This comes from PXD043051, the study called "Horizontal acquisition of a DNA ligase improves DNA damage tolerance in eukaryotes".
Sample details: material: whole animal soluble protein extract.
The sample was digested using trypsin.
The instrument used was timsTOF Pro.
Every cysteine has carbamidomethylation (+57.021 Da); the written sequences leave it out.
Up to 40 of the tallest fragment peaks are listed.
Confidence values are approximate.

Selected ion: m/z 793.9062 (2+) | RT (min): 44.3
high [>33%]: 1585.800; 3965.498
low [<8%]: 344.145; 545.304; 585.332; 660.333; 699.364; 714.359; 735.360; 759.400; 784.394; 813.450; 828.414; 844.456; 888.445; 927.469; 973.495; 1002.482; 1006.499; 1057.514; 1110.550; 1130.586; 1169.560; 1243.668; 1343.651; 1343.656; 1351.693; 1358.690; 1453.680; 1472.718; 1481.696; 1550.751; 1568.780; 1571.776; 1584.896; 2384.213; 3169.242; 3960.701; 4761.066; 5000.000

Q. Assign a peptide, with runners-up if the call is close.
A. IDDLKNEVDELQR
Posterior probability: 99%

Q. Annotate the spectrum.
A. 1002.482 y8, 1130.586 y9, 1243.668 y10, 927.469 b8, 759.400 y6, 660.333 y5, 888.445 y7, 344.145 b3, 1358.690 y11, 699.364 b6, 545.304 y4, 828.414 b7, 585.332 b5

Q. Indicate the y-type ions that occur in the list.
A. y4, y5, y6, y7, y8, y9, y10 and y11.

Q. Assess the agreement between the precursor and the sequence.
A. Error +1.9 ppm vs. calculated m/z 793.9047.

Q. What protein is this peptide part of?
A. Uncharacterized protein (IZO911_LOCUS42914, A0A815QD73, Adineta steineri), residues 364 to 376 (shared; other genes: 3).